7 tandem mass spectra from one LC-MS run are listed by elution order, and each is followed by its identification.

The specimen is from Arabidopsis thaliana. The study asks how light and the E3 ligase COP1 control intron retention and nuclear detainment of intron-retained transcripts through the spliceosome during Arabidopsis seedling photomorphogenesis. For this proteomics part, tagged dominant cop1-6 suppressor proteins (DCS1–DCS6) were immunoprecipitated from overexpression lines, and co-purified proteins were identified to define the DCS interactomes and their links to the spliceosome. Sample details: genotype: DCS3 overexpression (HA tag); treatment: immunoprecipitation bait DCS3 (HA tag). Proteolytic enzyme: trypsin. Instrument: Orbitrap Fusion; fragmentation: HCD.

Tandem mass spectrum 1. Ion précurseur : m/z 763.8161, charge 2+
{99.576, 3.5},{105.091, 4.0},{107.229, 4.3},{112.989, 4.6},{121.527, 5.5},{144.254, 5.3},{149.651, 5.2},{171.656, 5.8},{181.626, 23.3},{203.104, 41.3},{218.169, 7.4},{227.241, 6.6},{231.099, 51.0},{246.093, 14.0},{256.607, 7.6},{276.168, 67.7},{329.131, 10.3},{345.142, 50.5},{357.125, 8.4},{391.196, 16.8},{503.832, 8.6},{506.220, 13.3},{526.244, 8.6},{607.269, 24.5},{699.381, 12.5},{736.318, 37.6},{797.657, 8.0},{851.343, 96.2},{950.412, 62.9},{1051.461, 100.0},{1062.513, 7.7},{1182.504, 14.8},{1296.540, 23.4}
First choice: TENMTVDETDDTR - secure
Peak identities:
* 1051.461 = y_9
* 851.343 = y_7
* 276.168 = y_2
* 950.412 = y_8
* 231.099 = b_2
* 345.142 = b_3
* 203.104 = a_2
* 736.318 = y_6
* 607.269 = y_5
* 1296.540 = y_11
* 391.196 = y_3
* 1182.504 = y_10
* 246.093 = int. NM
* 506.220 = y_4

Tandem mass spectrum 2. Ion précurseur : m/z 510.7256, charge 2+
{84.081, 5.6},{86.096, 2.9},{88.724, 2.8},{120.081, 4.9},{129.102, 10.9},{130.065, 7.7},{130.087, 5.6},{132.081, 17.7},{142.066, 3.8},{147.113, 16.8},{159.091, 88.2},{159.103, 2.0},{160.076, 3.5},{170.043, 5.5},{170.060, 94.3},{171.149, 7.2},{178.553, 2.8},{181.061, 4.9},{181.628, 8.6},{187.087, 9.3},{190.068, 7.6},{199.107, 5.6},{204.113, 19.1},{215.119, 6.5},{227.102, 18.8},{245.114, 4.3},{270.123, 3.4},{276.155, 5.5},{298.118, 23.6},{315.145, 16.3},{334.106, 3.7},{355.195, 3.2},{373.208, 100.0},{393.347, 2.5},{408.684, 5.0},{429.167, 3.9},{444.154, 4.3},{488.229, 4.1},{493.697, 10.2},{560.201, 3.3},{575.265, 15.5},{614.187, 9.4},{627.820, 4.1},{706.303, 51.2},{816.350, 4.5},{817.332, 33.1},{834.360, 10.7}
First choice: WQMSDPEK - secure
Peak identities:
* 373.208 = y_3
* 159.091 = immonium W
* 706.303 = y_6
* 817.332 = y_7-NH3
* 298.118 = b_2-NH3
* 227.102 = int. PE
* 147.113 = y_1
* 315.145 = b_2
* 575.265 = y_5
* 129.102 = y_1-H2O
* 834.360 = y_7
* 84.081 = immonium K-NH3
* 130.087 = y_1-NH3
* 199.107 = int. PE-CO
* 276.155 = y_2
* 408.684 = y_7-H2O++
* 816.350 = y_7-H2O
* 488.229 = y_4
* 334.106 = int. MSD
* 355.195 = y_3-H2O

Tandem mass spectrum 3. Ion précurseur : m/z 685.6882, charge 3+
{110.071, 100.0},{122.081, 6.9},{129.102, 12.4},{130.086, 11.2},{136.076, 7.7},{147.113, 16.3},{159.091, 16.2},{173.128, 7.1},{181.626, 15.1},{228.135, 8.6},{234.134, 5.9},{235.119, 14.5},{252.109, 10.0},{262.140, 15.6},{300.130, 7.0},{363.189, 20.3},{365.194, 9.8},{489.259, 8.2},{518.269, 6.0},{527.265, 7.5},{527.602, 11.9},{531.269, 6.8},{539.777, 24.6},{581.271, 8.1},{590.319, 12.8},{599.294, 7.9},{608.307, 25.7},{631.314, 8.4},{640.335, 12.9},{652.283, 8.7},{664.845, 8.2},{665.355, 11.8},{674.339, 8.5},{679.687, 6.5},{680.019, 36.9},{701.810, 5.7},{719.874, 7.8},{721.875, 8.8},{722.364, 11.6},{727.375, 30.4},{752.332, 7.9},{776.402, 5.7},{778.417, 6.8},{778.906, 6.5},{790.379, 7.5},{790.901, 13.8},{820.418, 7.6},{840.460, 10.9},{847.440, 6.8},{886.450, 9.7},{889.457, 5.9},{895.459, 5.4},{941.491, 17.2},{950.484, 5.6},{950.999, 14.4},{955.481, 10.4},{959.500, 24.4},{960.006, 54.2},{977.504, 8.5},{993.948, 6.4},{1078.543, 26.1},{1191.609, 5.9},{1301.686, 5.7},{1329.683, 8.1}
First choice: HPNRPTFLDHIHNITDK - secure
Peak identities:
* 110.071 = immonium H
* 960.006 = y_16++ M+1
* 680.019 = p-NH3+++
* 727.375 = y_6
* 1078.543 = b_9
* 608.307 = b_10++
* 539.777 = b_9++
* 959.500 = y_16++
* 363.189 = y_3
* 147.113 = y_1
* 262.140 = y_2
* 235.119 = b_2
* 950.999 = y_16-NH3++
* 590.319 = y_5
* 129.102 = y_1-H2O
* 130.086 = y_1-NH3
* 840.460 = y_7
* 252.109 = int. HN
* 365.194 = int. IHN
* 228.135 = int. NI
* 977.504 = y_8
* 664.845 = b_11++
* 489.259 = y_8++
* 599.294 = b_10-H2O++
* 531.269 = b_9-NH3++
* 679.687 = p-H2O+++
* 950.484 = y_16-H2O++

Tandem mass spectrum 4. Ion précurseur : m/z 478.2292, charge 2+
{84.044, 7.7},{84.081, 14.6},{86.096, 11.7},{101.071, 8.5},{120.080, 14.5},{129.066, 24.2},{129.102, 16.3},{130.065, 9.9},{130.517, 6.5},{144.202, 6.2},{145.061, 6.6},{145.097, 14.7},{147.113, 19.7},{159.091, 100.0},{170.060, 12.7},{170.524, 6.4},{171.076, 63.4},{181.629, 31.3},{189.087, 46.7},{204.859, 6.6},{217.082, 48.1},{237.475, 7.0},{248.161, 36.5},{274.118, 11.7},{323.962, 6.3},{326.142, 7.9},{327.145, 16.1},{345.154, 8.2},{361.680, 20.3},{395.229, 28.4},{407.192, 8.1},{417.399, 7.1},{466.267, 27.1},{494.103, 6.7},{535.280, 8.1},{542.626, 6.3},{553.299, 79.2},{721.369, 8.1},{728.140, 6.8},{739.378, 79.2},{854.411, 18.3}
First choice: TDWSAFTK - secure
Peak identities:
* 159.091 = immonium W
* 553.299 = y_5
* 739.378 = y_6
* 217.082 = b_2
* 189.087 = a_2
* 248.161 = y_2
* 395.229 = y_3
* 466.267 = y_4
* 361.680 = y_6-NH3++
* 147.113 = y_1
* 854.411 = y_7
* 129.102 = y_1-H2O
* 327.145 = int. WSA-H2O
* 84.081 = immonium K-NH3
* 120.080 = immonium F
* 274.118 = int. WS
* 345.154 = int. WSA
* 407.192 = int. SAFT
* 721.369 = y_6-H2O

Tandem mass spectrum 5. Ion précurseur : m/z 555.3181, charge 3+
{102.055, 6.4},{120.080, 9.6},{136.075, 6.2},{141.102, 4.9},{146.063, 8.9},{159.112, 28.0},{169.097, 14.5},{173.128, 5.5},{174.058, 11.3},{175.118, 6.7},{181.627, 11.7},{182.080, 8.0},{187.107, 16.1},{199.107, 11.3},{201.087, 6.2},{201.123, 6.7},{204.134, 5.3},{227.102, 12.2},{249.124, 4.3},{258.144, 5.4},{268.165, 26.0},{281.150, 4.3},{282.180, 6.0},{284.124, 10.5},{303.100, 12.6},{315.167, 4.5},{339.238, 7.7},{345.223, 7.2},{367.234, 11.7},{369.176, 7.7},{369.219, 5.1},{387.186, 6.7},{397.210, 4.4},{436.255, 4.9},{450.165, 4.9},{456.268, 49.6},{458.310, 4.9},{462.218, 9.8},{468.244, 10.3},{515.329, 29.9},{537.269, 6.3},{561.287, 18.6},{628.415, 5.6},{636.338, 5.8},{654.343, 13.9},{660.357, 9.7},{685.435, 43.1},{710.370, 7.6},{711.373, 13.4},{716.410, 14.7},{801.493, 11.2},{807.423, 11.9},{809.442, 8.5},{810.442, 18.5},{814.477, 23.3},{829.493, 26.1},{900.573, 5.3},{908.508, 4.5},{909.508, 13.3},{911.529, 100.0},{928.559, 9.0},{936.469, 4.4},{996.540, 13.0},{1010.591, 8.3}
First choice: SVAEPAVVPEGLGLVAR - secure
Peak identities:
* 911.529 = y_9
* 456.268 = y_9++
* 685.435 = y_7
* 515.329 = y_5
* 159.112 = a_2
* 268.165 = int. PAV
* 814.477 = y_8
* 187.107 = b_2
* 169.097 = b_2-H2O
* 654.343 = b_7
* 227.102 = int. EP
* 367.234 = int. PAVV
* 199.107 = int. EP-CO
* 284.124 = int. PEG
* 1010.591 = y_10
* 369.176 = b_4-H2O
* 345.223 = y_3
* 175.118 = y_1
* 387.186 = b_4
* 102.055 = immonium E
* 537.269 = b_6-H2O
* 201.087 = int. AE
* 636.338 = b_7-H2O
* 628.415 = y_6
* 258.144 = b_3
* 458.310 = y_4
* 397.210 = int. VAEP

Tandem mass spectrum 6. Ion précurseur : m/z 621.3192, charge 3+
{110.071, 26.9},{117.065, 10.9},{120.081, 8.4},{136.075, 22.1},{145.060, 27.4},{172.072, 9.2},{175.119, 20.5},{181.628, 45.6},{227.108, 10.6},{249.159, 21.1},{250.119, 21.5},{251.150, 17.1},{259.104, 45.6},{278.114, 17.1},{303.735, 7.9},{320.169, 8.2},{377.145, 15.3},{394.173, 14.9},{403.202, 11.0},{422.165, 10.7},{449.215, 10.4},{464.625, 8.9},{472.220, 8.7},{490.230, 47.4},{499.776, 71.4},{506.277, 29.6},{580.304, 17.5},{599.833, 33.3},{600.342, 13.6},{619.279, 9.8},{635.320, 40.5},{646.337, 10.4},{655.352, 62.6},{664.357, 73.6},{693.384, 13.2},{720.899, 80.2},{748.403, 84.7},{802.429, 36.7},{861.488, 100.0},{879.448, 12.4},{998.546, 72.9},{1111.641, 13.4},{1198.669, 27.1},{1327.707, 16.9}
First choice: SGNYIESLHLLETMVR - secure
Peak identities:
* 861.488 = y_7
* 748.403 = y_6
* 720.899 = y_12++
* 664.357 = y_11++
* 998.546 = y_8
* 499.776 = y_8++
* 655.352 = y_11-H2O++
* 259.104 = b_3
* 635.320 = y_5
* 802.429 = y_13++
* 599.833 = y_10++
* 506.277 = y_4
* 145.060 = b_2
* 1198.669 = y_10
* 110.071 = immonium H
* 136.075 = immonium Y
* 250.119 = int. NY-CO
* 175.119 = y_1
* 251.150 = int. LH
* 278.114 = int. NY
* 1327.707 = y_11
* 394.173 = a_4
* 1111.641 = y_9
* 879.448 = y_15-NH3++
* 117.065 = a_2
* 422.165 = b_4
* 172.072 = int. GN

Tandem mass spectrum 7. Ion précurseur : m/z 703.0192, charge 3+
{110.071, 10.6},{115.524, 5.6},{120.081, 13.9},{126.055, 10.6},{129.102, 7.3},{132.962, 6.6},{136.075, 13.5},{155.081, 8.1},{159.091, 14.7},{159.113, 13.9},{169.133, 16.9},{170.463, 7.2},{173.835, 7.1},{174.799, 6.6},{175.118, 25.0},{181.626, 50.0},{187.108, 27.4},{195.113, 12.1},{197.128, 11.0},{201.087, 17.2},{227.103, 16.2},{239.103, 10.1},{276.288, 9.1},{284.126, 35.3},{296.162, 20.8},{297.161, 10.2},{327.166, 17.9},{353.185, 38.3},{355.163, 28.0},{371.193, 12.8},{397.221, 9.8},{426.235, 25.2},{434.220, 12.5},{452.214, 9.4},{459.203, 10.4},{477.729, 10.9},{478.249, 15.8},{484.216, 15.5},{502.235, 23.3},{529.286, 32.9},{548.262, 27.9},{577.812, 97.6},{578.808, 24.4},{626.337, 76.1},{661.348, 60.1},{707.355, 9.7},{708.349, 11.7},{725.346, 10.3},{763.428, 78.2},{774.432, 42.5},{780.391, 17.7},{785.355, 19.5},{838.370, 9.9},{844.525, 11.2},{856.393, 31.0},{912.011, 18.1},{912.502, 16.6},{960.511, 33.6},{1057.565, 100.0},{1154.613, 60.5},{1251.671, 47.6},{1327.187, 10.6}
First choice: EALGMPEGAPPPWLINMQR - secure
Peak identities:
* 1057.565 = y_8
* 577.812 = y_9++
* 626.337 = y_10++
* 1154.613 = y_9
* 661.348 = y_5
* 1251.671 = y_10
* 774.432 = y_6
* 353.185 = b_4-H2O
* 284.126 = int. PEG
* 960.511 = y_7
* 529.286 = y_8++
* 856.393 = b_9
* 355.163 = int. PEGA
* 548.262 = y_4
* 175.118 = y_1
* 502.235 = b_5
* 296.162 = b_3-H2O
* 785.355 = b_8
* 201.087 = b_2
* 227.103 = int. PE
* 478.249 = int. PPPW
* 159.091 = immonium W
* 371.193 = b_4
* 434.220 = y_3
* 195.113 = int. PP
* 452.214 = int. PEGAP